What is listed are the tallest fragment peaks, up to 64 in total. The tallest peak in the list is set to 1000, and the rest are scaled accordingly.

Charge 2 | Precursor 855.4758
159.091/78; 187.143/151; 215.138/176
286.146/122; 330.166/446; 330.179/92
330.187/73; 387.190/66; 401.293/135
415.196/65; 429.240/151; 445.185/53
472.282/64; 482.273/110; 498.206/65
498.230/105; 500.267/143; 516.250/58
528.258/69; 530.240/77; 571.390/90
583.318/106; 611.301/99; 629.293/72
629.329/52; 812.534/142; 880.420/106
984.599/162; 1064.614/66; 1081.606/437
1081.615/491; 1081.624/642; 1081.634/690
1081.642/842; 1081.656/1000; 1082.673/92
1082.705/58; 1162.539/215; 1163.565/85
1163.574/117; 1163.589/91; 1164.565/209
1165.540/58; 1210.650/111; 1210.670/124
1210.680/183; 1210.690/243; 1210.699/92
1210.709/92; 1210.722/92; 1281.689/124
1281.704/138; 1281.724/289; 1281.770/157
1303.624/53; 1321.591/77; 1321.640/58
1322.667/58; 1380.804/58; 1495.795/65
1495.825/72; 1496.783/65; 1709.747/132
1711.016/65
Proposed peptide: TIDVAEPGDQLGILLR (99%)
Elemental formula: C75H128N20O25; Calculated monoisotopic mass: 1708.9359 Da; Precursor error: +0.6 ppm; Bond coverage: 9 of 15; Source protein: Elongation factor Tu, mitochondrial (A0A0K0EET9); Residues: 311-326; Protein's organism: Strongyloides stercoralis; Order not fixed by the main ion series: T1-I2, G8-D9, Q10-L11, G12-I13, L14-R16
Annotation:
a2 187.14
b2 215.14
b3 330.17
y3 401.29
b4 429.24
b5 500.27
y5 571.39
b6-H2O 611.30
y7 812.53
b9-H2O 880.42
y9 984.60
y10-NH3 1064.61
y10 1081.63
y11 1210.68
y12 1281.72
y13 1380.80
y14 1495.83

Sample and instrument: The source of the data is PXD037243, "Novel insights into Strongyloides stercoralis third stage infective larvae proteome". The sample was obtained from Strongyloides stercoralis. Sample details: material: infective third-stage larvae (iL3); time: 3 days agar plate culture; extract: RapiGest SF in TEAB lysate, tryptic digest. enzyme=trypsin. Acquired on TripleTOF 5600.